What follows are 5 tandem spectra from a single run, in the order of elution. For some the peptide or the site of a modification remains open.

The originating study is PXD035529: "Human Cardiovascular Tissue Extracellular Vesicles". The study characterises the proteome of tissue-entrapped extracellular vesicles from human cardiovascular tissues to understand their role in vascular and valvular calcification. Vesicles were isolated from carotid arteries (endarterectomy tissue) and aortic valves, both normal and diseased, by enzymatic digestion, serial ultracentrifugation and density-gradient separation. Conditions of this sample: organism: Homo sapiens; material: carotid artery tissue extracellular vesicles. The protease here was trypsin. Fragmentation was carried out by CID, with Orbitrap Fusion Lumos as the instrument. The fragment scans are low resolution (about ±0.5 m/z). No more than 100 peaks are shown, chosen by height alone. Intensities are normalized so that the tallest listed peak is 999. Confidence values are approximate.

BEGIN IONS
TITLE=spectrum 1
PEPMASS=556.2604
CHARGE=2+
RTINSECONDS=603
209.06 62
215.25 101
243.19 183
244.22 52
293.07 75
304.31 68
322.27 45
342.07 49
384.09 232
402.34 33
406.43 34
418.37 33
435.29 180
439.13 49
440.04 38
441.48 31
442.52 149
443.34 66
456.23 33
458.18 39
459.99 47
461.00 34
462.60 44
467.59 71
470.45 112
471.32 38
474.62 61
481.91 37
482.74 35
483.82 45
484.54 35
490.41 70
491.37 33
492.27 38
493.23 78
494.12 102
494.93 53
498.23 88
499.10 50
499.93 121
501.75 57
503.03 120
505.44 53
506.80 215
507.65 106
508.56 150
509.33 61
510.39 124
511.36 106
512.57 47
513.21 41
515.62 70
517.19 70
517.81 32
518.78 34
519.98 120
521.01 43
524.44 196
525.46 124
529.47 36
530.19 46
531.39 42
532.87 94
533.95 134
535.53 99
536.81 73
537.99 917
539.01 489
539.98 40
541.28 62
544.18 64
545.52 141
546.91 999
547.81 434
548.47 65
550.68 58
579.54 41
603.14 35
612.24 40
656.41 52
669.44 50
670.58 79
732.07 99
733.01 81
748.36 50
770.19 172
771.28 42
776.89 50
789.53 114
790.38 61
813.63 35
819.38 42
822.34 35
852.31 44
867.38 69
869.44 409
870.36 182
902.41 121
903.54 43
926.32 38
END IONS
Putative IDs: {"LEVNM(diox)QAM(ox)K": "fairly high"}
Peak annotations: 215.25 a(2); 243.19 b(2); 435.29 y(7) 2+; 456.23 b(4); 493.23 y(4); 499.93 y(8) 2+; 546.91 prec-H2O 2+; 656.41 y(5); 770.19 y(6); 771.28 y(6) iso1; 869.44 y(7); 870.36 y(7) iso1

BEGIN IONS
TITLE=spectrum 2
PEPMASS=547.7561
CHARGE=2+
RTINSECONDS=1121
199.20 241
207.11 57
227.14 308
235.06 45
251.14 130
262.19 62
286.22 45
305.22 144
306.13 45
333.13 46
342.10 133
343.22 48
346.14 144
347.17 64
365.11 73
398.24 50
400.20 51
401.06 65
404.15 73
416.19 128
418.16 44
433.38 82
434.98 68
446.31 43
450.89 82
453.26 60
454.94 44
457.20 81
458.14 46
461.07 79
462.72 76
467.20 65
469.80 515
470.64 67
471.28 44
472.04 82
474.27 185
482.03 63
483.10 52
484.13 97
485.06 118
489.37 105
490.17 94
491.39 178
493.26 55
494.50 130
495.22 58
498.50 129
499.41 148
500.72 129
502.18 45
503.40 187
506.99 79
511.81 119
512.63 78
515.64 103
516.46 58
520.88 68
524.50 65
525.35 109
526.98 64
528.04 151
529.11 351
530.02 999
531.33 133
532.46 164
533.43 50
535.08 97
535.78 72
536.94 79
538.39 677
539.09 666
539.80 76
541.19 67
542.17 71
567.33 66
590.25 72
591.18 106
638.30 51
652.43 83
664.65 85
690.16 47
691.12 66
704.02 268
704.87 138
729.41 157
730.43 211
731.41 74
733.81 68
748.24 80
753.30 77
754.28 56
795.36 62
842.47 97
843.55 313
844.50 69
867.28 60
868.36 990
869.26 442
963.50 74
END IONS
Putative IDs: {"LLDDAM(diox)AADK": "fairly high"}
Peak annotations: 199.20 a(2); 227.14 b(2); 262.19 y(2); 333.13 y(3); 342.10 b(3); 404.15 y(4); 457.20 b(4); 491.39 y(9) 2+; 528.04 b(5); 538.39 prec-H2O 2+; 567.33 y(5); 638.30 y(6); 691.12 b(6); 753.30 y(7); 868.36 y(8); 869.26 y(8) iso1

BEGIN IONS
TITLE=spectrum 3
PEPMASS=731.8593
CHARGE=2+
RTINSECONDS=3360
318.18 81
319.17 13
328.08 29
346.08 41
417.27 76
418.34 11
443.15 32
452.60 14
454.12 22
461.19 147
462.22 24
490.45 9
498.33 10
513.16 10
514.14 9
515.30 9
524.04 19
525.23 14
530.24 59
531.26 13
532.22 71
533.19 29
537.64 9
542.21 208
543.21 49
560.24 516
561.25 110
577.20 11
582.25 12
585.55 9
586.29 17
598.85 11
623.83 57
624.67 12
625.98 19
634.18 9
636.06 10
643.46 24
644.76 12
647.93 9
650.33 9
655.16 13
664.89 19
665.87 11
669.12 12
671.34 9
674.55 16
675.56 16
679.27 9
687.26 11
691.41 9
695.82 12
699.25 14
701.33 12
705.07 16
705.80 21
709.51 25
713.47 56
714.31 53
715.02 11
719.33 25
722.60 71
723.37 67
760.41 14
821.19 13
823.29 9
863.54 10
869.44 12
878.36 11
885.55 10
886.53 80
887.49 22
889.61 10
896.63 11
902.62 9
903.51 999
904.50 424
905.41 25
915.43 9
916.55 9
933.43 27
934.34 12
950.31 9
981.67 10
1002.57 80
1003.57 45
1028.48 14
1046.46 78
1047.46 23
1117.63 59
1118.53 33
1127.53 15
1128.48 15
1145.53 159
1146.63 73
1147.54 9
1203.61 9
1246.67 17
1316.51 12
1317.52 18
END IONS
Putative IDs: {"DTEDVP(ox)M(ox)ILVGNK": "fairly high"}
Peak annotations: 318.18 y(3) or a(3); 328.08 b(3)-H2O; 346.08 b(3); 417.27 y(4); 418.34 y(4) iso1; 443.15 b(4)-H2O; 461.19 b(4); 462.22 b(4) iso1; 530.24 y(5); 531.26 y(5) iso1; 532.22 a(5); 542.21 b(5)-H2O; 560.24 b(5); 561.25 b(5) iso1; 623.83 y(11) 2+; 643.46 y(6); 886.53 y(8)-NH3; 887.49 y(8)-NH3 iso1; 903.51 y(8); 904.50 y(8) iso1; 933.43 b(8); 934.34 b(8) iso1; 1002.57 y(9); 1003.57 y(9) iso1; 1046.46 b(9); 1047.46 b(9) iso1; 1117.63 y(10); 1118.53 y(10) iso1; 1145.53 b(10); 1146.63 b(10) iso1

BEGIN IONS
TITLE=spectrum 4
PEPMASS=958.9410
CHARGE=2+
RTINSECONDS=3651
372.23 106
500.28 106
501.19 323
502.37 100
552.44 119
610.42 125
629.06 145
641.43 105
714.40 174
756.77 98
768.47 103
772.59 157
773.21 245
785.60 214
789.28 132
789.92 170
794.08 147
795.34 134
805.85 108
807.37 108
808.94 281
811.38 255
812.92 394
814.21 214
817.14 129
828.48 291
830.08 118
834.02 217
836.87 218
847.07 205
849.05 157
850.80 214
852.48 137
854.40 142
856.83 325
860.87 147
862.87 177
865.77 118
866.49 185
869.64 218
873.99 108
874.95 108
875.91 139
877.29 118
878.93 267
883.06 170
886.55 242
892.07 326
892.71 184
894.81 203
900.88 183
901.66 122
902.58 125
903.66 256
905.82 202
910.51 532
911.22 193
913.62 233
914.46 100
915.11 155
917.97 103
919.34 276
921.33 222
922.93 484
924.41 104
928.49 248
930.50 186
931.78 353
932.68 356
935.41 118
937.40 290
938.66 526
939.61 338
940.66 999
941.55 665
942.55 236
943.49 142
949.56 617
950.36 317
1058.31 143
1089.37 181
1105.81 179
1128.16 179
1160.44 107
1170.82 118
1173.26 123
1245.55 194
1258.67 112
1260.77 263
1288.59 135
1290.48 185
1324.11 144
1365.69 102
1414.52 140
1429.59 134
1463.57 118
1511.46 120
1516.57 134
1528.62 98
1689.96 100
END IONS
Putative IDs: {"NATNVEQAFM(ox)TM(diox)AAEIK": "low"}
Peak annotations: 372.23 y(3)-NH3; 500.28 b(5); 795.34 y(7); 811.38 b(8)-NH3; 828.48 b(8); 866.49 y(15) 2+; 924.41 y(8)-H2O; 949.56 prec-H2O 2+; 1089.37 y(9); 1160.44 y(10); 1288.59 y(11); 1516.57 y(13); 1528.62 b(14)

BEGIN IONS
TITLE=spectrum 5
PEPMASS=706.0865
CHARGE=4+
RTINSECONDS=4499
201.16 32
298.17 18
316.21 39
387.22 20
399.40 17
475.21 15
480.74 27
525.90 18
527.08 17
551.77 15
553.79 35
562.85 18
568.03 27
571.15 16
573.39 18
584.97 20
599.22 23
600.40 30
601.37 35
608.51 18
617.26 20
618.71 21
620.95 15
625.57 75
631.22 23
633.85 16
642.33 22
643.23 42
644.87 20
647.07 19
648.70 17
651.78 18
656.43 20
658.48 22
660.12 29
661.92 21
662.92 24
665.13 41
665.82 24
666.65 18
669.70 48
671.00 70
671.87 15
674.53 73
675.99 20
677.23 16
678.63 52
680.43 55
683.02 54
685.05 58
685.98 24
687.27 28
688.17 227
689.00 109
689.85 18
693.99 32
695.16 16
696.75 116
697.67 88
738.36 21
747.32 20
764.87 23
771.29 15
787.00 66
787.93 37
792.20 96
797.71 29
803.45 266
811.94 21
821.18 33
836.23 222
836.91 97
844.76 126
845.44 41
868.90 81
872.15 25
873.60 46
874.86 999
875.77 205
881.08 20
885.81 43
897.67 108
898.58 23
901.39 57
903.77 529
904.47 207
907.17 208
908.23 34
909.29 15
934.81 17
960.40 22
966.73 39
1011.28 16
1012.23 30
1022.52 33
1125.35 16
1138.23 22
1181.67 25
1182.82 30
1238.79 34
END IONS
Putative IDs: unassigned